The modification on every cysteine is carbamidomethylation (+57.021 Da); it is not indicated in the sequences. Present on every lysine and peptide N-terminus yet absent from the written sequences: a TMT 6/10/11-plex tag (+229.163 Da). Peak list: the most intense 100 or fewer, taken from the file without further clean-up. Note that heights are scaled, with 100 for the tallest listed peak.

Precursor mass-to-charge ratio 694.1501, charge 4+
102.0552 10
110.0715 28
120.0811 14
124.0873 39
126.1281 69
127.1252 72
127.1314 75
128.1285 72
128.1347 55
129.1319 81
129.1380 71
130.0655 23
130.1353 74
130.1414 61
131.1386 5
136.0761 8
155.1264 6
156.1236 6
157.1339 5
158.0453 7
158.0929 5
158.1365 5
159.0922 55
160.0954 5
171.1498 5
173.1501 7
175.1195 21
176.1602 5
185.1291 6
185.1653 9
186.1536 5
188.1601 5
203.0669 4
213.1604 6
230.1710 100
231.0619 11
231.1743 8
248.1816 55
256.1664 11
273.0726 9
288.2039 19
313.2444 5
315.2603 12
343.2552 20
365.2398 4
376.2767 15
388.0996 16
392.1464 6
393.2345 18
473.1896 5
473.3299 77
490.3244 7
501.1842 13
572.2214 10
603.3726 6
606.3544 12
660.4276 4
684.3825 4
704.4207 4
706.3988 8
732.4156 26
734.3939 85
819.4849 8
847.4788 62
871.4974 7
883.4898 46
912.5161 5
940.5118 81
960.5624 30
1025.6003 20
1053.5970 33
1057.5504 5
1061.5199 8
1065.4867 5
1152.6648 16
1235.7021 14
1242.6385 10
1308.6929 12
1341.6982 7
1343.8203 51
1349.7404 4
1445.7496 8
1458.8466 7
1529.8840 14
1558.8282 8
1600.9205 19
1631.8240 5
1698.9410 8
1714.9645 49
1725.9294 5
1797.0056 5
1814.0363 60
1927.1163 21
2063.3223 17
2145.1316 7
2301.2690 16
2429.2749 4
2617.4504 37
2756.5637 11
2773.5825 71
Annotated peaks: y_1 +K at 376.2767, y_2 +P at 473.3299, y_7 at 1343.8203, y_8 +D at 1458.8466, y_9 +A at 1529.8840, y_10 +A at 1600.9205, y_11 +N at 1714.9645, y_12 +V at 1814.0363, y_13 +L at 1927.1163, b_1 +I at 343.2552, b_2 +F at 490.3244, b_4 +DE at 734.3939, b_5 +I at 847.4788, b_6 +L at 960.5624, b_16 at 2301.2690, y_12-17 at 1797.0056, a_1 at 315.2603, a_4 at 706.3988, a_5 at 819.4849, prec at 2773.5825, int FDE at 392.1464, Imm-E at 102.0552, Imm-F at 120.0811, whole tag at 230.1710, tag reporter at 126.1281, tag reporter at 127.1252, tag reporter at 127.1314, tag reporter at 128.1285, tag reporter at 128.1347, tag reporter at 129.1319, tag reporter at 129.1380, tag reporter at 130.1353, tag reporter at 130.1414, tag reporter at 131.1386, whole tag isotope at 231.1743
Potential peptides:
- IFDEILVNAADNKQRDPK 99%
Mods: only the fixed ones
Formula: C115[13C]12H208N29[15N]3O36
Theoretical neutral mass: 2772.5743 Da
Precursor error: -1.1 ppm
Matched intensity: 62%
Backbone bonds with an ion: 12 of 17
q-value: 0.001
Protein match: DNA topoisomerase 2-alpha (TOP2A, P11388)

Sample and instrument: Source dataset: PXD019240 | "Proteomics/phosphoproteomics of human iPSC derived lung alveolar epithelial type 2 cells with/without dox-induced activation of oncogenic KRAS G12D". Organism of origin: Homo sapiens. Sample conditions: strain: iPSC line with NKX2-1 GFP and SFTPC tdTomato reporters; material: iPSC-derived alveolar epithelial type 2 cells; genotype: doxycycline-inducible KRAS G12D in AAVS1; extract: whole proteome; tmt mix: doxycycline vs vehicle. The peptides come from proteins digested with trypsin. Measurements were performed with Q Exactive HF-X as the instrument. Multiply charged fragments may be listed at their singly charged m/z, since the data were charge-deconvoluted.